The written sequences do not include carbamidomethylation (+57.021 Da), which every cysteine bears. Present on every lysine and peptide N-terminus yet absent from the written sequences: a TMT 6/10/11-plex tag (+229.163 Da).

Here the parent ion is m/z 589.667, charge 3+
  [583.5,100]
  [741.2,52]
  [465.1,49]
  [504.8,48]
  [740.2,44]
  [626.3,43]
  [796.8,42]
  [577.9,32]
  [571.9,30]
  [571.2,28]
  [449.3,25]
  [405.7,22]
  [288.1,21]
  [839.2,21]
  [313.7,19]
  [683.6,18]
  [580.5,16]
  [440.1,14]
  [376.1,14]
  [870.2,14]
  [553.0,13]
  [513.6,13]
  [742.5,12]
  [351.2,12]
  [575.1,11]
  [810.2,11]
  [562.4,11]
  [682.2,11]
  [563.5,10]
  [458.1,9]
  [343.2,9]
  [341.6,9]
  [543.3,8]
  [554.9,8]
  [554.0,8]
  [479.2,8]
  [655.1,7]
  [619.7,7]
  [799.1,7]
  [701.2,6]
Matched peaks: {"y2 +IR": 288.1, "y4 +GL": 458.1, "y6 +PA": 626.3, "y6 2+": 313.7, "y7 +D": 741.2, "y8 +E": 870.2, "y9 2+ +S": 479.2, "y10 2+ +Q": 543.3, "b1 +L": 343.2, "b2 +P": 440.1, "b3 +L": 553.0, "b4 +E": 682.2, "b5 +Q": 810.2, "b7 2+ +SE": 513.6, "b8 2+ +D": 571.2, "b9 2+ +P": 619.7, "b11 2+ +AG": 683.6, "b12 2+ +L": 740.2, "b13 2+ +I": 796.8, "b7-H2O 2+": 504.8, "prec-H2O 3+": 583.5}
Call: LPLEQSEDPAGLIR (prob. 0.99)
PTMs: only the fixed ones; Formula: C75[13C]4H132N19[15N]O25; Explained intensity: 63%; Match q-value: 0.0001; From protein: Peptide-N(4)-(N-acetyl-beta-glucosaminyl)asparagine amidase (Ngly1, Q9JI78); Protein's organism: Mus musculus; Measured neutral mass: 1765.979 Da

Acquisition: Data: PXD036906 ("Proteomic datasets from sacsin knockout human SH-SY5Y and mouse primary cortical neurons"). Species sampled: Mus musculus. The protease used was trypsin. The method of fragmentation was CID. MS2 resolution: low (0.5 m/z tolerance).